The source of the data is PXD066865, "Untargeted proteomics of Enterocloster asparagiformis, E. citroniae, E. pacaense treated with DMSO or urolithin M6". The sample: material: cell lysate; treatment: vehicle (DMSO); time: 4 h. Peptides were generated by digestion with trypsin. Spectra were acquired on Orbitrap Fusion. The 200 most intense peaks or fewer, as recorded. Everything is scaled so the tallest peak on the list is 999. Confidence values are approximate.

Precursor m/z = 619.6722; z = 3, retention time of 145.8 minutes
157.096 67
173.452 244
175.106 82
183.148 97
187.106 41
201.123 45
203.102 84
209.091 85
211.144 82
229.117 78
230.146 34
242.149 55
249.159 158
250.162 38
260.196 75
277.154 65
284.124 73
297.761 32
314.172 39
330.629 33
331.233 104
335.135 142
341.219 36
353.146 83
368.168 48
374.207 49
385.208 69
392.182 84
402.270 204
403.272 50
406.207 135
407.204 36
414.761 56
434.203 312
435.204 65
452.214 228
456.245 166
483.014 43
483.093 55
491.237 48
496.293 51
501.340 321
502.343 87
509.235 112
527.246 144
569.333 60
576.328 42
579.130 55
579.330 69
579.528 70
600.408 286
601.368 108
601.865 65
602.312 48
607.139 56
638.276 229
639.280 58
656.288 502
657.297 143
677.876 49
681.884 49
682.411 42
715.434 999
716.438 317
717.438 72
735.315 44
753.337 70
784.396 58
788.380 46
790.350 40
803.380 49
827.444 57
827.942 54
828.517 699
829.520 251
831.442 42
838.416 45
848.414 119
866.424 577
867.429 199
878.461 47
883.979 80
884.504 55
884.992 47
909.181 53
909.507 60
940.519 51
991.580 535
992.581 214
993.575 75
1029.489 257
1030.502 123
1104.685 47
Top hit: EPGSVGEPLYLDVVAALK
Conf.: very strong
Alternative assignments: none close
PTMs: none
Monoisotopic mass: 1855.9931 Da
Bonds covered: 12 of 17
Order not fixed by the main ion series: E1-G3, S4-G6, L17-K18
Assignments: 260.196 [y2], 331.233 [y3], 402.270 [y4], 501.340 [y5], 600.408 [y6], 715.434 [y7], 828.517 [y8], 414.761 [y8^2], 991.580 [y9], 496.293 [y9^2], 601.368 [y11^2], 284.124 [b3], 527.246 [b6], 656.288 [b7], 753.337 [b8], 866.424 [b9], 1029.489 [b10], 209.091 [b2-H2O], 353.146 [b4-H2O], 452.214 [b5-H2O], 509.235 [b6-H2O], 638.276 [b7-H2O], 848.414 [b9-H2O], 157.096 [int. VG], 183.148 [int. PL-CO], 187.106 [int. SV], 201.123 [int. LD-CO], 211.144 [int. PL], 229.117 [int. LD], 242.149 [int. VAA], 249.159 [int. LY-CO], 277.154 [int. LY], 314.172 [int. DVV], 341.219 [int. VVAA], 374.207 [int. PLY], 385.208 [int. DVVA], 392.182 [int. YLD], 250.162 [int. LY-CO 13C], 403.272 [y4 13C], 502.343 [y5 13C], 601.865 [y11^2 13C], 639.280 [b7-H2O 13C], 657.297 [b7 13C], 716.438 [y7 13C], 717.438 [y7 13C2], 829.520 [y8 13C], 867.429 [b9 13C], 992.581 [y9 13C]